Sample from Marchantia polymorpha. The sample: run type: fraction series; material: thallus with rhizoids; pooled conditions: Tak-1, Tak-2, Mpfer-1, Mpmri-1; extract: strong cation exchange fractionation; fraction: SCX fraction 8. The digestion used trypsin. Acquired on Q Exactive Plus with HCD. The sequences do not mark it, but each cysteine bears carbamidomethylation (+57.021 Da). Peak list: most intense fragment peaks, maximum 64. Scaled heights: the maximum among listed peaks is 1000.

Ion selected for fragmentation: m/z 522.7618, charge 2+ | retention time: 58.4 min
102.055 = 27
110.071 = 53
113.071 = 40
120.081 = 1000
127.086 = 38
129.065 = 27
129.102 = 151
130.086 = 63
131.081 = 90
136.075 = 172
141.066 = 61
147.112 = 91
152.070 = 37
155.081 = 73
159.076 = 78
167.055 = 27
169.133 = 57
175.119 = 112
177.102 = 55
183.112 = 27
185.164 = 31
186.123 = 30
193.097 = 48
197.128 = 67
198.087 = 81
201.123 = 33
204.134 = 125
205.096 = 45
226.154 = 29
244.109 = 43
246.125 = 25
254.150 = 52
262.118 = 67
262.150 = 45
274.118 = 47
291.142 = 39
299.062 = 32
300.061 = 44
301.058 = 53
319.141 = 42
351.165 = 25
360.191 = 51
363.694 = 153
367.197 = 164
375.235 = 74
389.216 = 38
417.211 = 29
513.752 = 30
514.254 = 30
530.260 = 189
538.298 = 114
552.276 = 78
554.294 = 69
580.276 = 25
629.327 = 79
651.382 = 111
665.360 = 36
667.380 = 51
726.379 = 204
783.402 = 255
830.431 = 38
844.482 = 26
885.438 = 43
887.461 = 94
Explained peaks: 120.081 imm F, 127.086 int(GP-CO), 129.102 y1-H2O, 130.086 y1-NH3, 136.075 imm Y, 147.112 y1, 155.081 int(GP), 169.133 int(PV-CO), 177.102 int(GF-CO), 186.123 y2-H2O, 197.128 int(PV), 204.134 y2, 205.096 int(GF), 244.109 b3-H2O, 254.150 int(GPV), 262.118 b3, 291.142 a4, 319.141 b4, 360.191 int(PVY), 363.694 y6++, 367.197 y3, 417.211 int(GPVY), 513.752 precursor-H2O++, 514.254 precursor-H2O++ isotope, 530.260 y4, 580.276 int(PVYYG), 629.327 y5, 726.379 y6, 783.402 y7
Best candidate: GGFGPVYYGK - 99%
Chemical formula: C51H69N11O13; Explained intensity: 65%; Cleavages seen: 7 of 9; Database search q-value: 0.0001